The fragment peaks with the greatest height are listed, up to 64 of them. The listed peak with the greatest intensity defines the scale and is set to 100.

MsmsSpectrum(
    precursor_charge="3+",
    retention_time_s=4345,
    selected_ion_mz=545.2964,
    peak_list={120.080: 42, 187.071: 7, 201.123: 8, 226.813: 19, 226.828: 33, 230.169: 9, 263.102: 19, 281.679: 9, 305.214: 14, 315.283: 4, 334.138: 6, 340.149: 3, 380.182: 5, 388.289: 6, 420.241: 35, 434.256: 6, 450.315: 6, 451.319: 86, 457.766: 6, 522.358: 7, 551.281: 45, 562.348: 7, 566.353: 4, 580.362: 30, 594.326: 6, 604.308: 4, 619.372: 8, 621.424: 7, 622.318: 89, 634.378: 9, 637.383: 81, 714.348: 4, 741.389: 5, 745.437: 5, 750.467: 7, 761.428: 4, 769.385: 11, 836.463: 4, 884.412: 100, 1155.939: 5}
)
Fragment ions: 884.412 [b5], 622.318 [b3], 451.319 [y1], 637.383 [y3], 551.281 [b2], 120.080 [imm F], 420.241 [b1], 580.362 [y2], 263.102 [internal FD], 305.214 [cleaved tag], 769.385 [b4], 281.679 [y2-H2O++], 619.372 [y3-H2O], 750.467 [y4], 187.071 [internal GE], 562.348 [y2-H2O], 334.138 [internal AFD], 594.326 [a3], 741.389 [a4], 604.308 [b3-H2O]
Likeliest peptide: (tmtpro)-N(deam)MAFDLGEK(tmtpro)
ID confidence: 99%
PTMs: a TMTpro tag on the N-terminus, deamidation on N1 and a TMTpro tag on K9; Mass error: -0.3 ppm; Matched intensity: 80%; Bond coverage: 8 of 8; Observed mass: 1632.867 Da

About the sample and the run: Proteolysis was carried out with trypsin. Spectra from Orbitrap Fusion Lumos.